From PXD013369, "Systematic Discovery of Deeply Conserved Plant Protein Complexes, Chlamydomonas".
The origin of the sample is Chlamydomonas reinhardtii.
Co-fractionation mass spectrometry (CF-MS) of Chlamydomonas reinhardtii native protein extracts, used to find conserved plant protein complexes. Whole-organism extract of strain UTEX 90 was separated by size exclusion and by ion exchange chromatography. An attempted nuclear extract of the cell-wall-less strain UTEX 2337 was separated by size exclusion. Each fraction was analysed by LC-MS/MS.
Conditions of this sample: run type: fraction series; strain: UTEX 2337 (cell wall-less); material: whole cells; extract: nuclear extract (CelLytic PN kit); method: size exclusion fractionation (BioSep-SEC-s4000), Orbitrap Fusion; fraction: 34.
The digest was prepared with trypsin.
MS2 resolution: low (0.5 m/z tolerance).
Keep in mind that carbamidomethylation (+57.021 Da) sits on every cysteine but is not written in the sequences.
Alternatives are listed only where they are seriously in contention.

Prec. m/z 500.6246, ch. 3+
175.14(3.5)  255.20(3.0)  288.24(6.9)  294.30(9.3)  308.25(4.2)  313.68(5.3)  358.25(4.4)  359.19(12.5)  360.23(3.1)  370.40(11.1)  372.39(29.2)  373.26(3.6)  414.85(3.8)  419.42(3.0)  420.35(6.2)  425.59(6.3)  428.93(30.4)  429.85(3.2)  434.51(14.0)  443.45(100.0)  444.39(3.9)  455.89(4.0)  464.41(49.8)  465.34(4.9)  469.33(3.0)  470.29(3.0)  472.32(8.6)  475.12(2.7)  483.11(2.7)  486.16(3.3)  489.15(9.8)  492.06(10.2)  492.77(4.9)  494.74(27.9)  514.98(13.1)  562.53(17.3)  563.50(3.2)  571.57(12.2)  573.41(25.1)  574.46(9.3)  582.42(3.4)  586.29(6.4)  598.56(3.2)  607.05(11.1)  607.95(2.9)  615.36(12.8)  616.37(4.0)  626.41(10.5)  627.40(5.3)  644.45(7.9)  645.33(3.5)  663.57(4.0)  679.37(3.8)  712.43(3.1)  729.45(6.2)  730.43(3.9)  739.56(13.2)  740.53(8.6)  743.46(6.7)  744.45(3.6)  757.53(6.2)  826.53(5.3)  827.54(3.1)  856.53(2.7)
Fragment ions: 175.14 = y1, 288.24 = y2, 359.19 = y3, 472.32 = y4, 573.41 = y5, 644.45 = y6, 757.53 = y7, 443.45 = y8++, 615.36 = b5, 743.46 = b6, 372.39 = b6++, 856.53 = b7, 428.93 = b7++, 464.41 = b8++, 514.98 = b9++, 571.57 = b10++, 607.05 = b11++, 663.57 = b12++, 626.41 = y6-H2O, 739.56 = y7-H2O, 370.40 = y7-H2O++, 434.51 = y8-H2O++, 562.53 = b10-H2O++, 494.74 = precursor-H2O+++, 360.23 = y3 M+1, 574.46 = y5 M+1, 616.37 = b5 M+1, 645.33 = y6 M+1, 744.45 = b6 M+1
Peptide: FRDPVQLATIAIR - confident
Mods: none
Precursor mass error: -6.7 ppm
Share of listed intensity explained: 74%
Bond coverage: 8 of 12
Protein: Uncharacterized protein (CHLRE_09g396800v5, A0A2K3DD56)
Protein positions: 282-294
Taxon: Chlamydomonas reinhardtii
Measured neutral mass: 1498.852 Da
Specificity: one end was not made by the enzyme
Order not fixed by the main ion series: F1-V5